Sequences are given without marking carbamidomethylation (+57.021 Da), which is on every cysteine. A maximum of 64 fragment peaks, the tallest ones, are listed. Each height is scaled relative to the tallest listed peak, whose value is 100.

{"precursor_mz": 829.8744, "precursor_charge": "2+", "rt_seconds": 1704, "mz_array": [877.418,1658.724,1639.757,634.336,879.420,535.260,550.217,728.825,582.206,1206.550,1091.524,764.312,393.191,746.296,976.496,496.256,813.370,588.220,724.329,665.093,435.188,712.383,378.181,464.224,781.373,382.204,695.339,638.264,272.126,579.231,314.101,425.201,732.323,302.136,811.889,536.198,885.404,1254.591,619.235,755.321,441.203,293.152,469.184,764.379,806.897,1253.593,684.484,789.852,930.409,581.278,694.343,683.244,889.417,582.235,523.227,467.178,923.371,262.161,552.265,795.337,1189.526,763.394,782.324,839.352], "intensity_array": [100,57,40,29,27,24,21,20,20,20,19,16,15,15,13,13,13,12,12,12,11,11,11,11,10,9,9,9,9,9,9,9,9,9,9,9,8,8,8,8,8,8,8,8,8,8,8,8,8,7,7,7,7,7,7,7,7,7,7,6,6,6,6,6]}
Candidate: TTSYDDVGGEVAAMSR
Chance of being right: 99%
Molecular formula: C67H107N19O28S
Monoisotopic mass: 1657.7254 Da
Precursor mass error: +5.4 ppm
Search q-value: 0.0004
Protein match: GTPase Der (CHLRE_03g172250v5, A0A2K3DX45)
Location: 426-441
Species: Chlamydomonas reinhardtii
Observed mass: 1657.734 Da
Order not fixed by the main ion series: S3-Y4, G9-E10, M14-R16
Explained peaks:
m/z 272.126: b3-H2O
m/z 393.191: y3
m/z 435.188: b4-H2O
m/z 464.224: y4
m/z 467.178: int. TSYD
m/z 535.260: y5
m/z 550.217: b5-H2O
m/z 634.336: y6
m/z 683.244: b6
m/z 728.825: y14^2
m/z 764.312: b7-H2O
m/z 782.324: b7
m/z 839.352: b8
m/z 877.418: y9
m/z 976.496: y10
m/z 1091.524: y11
m/z 1189.526: y12-NH3
m/z 1206.550: y12

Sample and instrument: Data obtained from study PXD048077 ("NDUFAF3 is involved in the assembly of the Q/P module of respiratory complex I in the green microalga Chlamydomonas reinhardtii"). The sample was sourced from Chlamydomonas reinhardtii. Experimental condition: material: purified mitochondria; extract: immunoprecipitation eluate. Proteins were subjected to digestion with trypsin. For these measurements the instrument was Q Exactive.